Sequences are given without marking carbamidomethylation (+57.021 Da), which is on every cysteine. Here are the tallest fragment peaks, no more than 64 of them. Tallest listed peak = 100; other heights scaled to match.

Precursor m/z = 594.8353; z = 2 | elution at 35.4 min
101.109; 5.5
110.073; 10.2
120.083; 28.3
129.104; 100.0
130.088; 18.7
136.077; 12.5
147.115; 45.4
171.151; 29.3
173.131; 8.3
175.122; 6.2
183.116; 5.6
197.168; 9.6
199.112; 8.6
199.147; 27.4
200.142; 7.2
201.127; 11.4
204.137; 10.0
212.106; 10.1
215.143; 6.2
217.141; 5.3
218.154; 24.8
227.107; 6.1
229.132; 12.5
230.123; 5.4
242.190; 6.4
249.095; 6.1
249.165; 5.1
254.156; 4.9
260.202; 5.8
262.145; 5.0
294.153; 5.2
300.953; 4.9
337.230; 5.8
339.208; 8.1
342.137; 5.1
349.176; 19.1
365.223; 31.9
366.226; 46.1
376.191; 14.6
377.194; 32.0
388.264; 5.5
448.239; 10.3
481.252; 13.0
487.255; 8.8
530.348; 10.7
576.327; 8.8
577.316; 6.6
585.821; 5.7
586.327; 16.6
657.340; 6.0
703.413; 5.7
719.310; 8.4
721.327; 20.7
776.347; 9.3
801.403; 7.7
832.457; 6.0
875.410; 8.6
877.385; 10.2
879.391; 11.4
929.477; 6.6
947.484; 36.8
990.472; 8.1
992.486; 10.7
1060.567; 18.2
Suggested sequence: KIDESIDQIK
Confidence: high
Mods: none | Molecular formula: C51H89N13O19 | Calculated mass: 1187.6398 Da | Share of listed intensity explained: 33% | Bond coverage: 7 of 9 | From protein: Aminopeptidase (CKN69_01890, A0A2R7ZYV4) | Observed mass: 1187.656 Da | Specificity: one end was not made by the enzyme | Residues the ladder does not order: S5-D7
Peak identities:
101.109	a1
129.104	y1-H2O
130.088	y1-NH3
147.115	y1
242.190	b2
260.202	y2
339.208	b3-H2O
388.264	y3
586.327	precursor-NH3^2+
703.413	y6
801.403	b7
832.457	y7
929.477	b8
947.484	y8
1060.567	y9

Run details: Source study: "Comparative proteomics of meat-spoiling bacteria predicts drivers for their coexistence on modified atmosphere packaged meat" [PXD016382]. Sample conditions: material: bacterial cells; medium: meat simulation medium; time: exponential growth phase. Enzyme used for proteolysis: trypsin. The instrument was Q Exactive HF-X, and the fragmentation method was HCD.